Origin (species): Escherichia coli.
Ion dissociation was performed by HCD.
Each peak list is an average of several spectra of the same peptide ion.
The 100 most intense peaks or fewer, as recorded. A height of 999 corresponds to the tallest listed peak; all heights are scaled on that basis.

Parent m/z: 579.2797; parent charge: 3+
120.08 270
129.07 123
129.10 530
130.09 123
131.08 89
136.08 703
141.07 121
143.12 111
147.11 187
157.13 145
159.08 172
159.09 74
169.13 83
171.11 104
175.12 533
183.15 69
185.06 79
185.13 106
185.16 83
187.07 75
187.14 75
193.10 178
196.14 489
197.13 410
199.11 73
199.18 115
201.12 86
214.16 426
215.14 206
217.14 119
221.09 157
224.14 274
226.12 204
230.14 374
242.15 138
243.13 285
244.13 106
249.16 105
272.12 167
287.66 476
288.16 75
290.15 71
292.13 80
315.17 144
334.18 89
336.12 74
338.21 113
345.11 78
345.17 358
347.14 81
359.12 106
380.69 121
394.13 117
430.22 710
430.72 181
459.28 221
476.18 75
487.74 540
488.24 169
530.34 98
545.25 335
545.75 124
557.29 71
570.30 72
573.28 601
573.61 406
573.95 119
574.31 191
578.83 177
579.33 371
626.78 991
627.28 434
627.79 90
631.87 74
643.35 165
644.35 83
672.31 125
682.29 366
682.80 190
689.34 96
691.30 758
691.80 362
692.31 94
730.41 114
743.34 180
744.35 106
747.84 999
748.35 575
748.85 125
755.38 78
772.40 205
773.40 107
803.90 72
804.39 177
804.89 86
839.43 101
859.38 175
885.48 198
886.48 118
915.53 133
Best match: QLLEYDDVAN[Deamidated]DQRR, probability 0.99
Modified residues: deamidation on N10; Calculated mass: 1734.8173 Da; Matched intensity: 67%; Backbone bonds with an ion: 12 of 13; Protein match: Protein translocase subunit SecA (secA, P10408)
Annotation: [(136.08, "immonium Y"), (143.12, "internal-VA-CO"), (159.08, "internal-AN[Deamidated]-CO"), (171.11, "internal-VA"), (175.12, "y1"), (187.07, "internal-AN[Deamidated]"), (214.16, "a2"), (215.14, "internal-LE-CO"), (224.14, "b2-H2O"), (230.14, "y3(2+)"), (242.15, "b2"), (243.13, "internal-LE"), (287.66, "y4(2+)"), (288.16, "y4(2+) M+1"), (338.21, "b3-NH3"), (345.17, "y5(2+)"), (359.12, "internal-N[Deamidated]DQ"), (380.69, "y6(2+)"), (394.13, "internal-YDD"), (430.22, "y7(2+)"), (430.72, "y7(2+) M+1"), (459.28, "y3"), (487.74, "y8(2+)"), (488.24, "y8(2+) M+1"), (545.25, "y9(2+)"), (545.75, "y9(2+) M+1"), (557.29, "y4-NH3"), (573.28, "p-H2O(3+)"), (573.61, "p-H2O(3+) M+1"), (573.95, "p-H2O(3+) M+2"), (574.31, "y4"), (626.78, "y10(2+)"), (627.28, "y10(2+) M+1"), (627.79, "y10(2+) M+2"), (672.31, "y5-NH3"), (682.29, "y11-H2O(2+)"), (682.80, "y11-H2O(2+) M+1"), (689.34, "y5"), (691.30, "y11(2+)"), (691.80, "y11(2+) M+1"), (692.31, "y11(2+) M+2"), (743.34, "y6-NH3"), (744.35, "y6-NH3 M+1"), (747.84, "y12(2+)"), (748.35, "y12(2+) M+1"), (748.85, "y12(2+) M+2"), (804.39, "y13(2+)"), (804.89, "y13(2+) M+1"), (859.38, "b7-H2O")]